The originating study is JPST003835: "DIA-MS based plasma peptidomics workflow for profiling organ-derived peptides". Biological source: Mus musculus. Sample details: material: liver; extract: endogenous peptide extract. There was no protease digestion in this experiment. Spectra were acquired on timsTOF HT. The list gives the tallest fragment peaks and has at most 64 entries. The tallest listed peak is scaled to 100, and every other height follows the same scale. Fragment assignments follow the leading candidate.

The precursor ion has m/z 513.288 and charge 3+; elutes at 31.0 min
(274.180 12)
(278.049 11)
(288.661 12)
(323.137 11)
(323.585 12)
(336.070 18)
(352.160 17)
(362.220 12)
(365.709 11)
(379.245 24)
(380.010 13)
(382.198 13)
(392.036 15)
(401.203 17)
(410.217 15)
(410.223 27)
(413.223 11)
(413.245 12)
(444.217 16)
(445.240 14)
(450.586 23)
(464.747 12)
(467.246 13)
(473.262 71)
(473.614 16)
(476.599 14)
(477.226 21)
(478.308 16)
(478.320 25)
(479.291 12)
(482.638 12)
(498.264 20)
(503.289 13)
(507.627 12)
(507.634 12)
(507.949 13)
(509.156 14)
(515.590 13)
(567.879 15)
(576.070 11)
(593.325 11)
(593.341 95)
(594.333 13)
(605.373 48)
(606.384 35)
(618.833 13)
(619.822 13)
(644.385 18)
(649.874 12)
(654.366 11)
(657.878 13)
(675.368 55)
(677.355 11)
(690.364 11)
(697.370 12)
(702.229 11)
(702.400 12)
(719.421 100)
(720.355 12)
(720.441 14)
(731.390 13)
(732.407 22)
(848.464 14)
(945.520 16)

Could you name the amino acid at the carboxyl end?
The residue is glycine (G).

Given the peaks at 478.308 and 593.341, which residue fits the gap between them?
The gap equals 115.033 and corresponds to aspartate (D), which has a residue mass of 115.027.

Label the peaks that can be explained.
b5-17^2+ = 288.661, internal HVD = 352.160, b3-17 = 362.220, b3 = 379.245, b7^2+ = 410.223, y8-17^2+ = 464.747, b8^2+ = 467.246, y8^2+ = 473.262, b4 = 478.308, b5 = 593.341, y5 = 605.373, b10^2+ = 618.833, b11^2+ = 675.368, y6-17 = 702.400, y6 = 719.421, y7 = 848.464, y8 = 945.520

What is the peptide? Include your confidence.
KLHVDPENFRLLG [high]